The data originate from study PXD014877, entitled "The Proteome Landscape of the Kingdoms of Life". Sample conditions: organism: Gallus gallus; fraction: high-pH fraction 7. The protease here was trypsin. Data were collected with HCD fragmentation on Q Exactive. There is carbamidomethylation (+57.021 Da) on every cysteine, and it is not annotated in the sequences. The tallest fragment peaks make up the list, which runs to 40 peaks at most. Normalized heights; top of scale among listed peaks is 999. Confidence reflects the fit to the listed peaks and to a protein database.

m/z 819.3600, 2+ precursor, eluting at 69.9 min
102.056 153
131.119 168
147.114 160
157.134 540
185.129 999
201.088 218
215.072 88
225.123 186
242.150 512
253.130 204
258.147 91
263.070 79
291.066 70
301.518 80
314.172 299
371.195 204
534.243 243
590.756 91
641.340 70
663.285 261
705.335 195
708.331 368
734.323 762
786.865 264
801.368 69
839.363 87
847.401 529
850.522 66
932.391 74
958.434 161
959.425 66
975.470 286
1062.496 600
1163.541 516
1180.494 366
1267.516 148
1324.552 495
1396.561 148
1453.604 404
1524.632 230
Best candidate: IAECTSQLAEEEEK isolated at M+1
Match probability: 25%
Next best: none found
Neutral mass: 1636.705 Da (M+1 peak)
Matched peaks: {"b2": 185.129, "y6": 734.323, "y9": 1062.496, "a2": 157.134, "y7": 847.401, "y10": 1163.541, "QL internal": 242.150, "b3": 314.172, "y8": 975.470, "y5": 663.285, "y4": 534.243, "AE internal": 201.088, "y8-NH3": 958.434, "y1": 147.114, "imm. E": 102.056, "y2-H2O": 258.147}